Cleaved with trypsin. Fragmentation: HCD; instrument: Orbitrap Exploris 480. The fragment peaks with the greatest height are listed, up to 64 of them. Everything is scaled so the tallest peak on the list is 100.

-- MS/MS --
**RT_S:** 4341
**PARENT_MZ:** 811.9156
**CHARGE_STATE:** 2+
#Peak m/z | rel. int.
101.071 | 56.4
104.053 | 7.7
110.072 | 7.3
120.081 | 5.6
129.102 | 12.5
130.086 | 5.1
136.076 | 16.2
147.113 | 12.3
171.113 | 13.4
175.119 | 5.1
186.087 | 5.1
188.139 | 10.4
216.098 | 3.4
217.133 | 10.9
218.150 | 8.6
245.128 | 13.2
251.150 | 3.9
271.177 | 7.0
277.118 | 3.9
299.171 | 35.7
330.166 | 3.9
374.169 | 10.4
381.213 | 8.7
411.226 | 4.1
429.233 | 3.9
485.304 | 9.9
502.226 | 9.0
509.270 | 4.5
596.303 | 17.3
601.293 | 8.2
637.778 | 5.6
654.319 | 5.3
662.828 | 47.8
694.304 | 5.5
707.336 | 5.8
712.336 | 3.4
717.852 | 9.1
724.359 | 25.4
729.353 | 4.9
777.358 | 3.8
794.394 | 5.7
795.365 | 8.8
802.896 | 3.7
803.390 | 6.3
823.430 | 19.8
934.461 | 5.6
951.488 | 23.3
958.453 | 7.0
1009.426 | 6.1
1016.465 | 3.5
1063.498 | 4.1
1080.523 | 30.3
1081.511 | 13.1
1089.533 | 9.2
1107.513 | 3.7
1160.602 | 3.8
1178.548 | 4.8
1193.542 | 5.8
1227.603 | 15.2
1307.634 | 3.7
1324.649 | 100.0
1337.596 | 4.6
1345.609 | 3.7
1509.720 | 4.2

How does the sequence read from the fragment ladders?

From precursor m/z 811.9156 and charge 2+, the neutral mass comes to 1621.817 Da.

y ladder, read from the C-terminal end, beginning with water plus a proton (19.018):
y1 147.113: +128.095 = K
y2 218.150: +71.037 = A
y3 381.213: +163.063 = Y
y4 509.270: +128.057 = Q
y5 596.303: +87.033 = S
y6 724.359: +128.056 = Q
y7 823.430: +99.071 = V
y8 951.488: +128.058 = Q
y9 1080.523: +129.035 = E
y10 1227.603: +147.080 = F
y11 1324.649: +97.046 = P
y13 1509.720: +185.071 = possibly A + N, or G + Q
Subtracting the last y ion from MH+: 113.10 = L/I

Take a proton (1.007) as the start and read the b series from the N-terminus:
b2 171.113: +170.106 = possibly A + V, or G + L/I
b3 299.171: +128.058 = Q

Between the cleavages of b 171.113 and y 1509.720, by the precursor mass: 57.00 = G

With a calculated mass of 1621.810 Da, IGQPFEQVQSQYAK is the matched peptide. The ladders do not distinguish L from I.

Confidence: 0.99
Fragment ions: imm Q 101.071; imm F 120.081; y1-H2O 129.102; y1-NH3 130.086; imm Y 136.076; y1 147.113; b2 171.113; GQ internal 186.087; QS internal 216.098; PF-CO internal 217.133; y2 218.150; PF internal 245.128; a3 271.177; FE internal 277.118; b3 299.171; PFE internal 374.169; y3 381.213; QPFE internal 502.226; y4 509.270; y5 596.303; PFEQV internal 601.293; b6-H2O 654.319; y11²⁺ 662.828; y6-NH3 707.336; y12-H2O²⁺ 717.852; y6 724.359; PFEQVQ internal 729.353; y7 823.430; y8-NH3 934.461; y8 951.488; y9-NH3 1063.498; y9 1080.523; y10 1227.603; y11-NH3 1307.634; y11 1324.649; y13 1509.720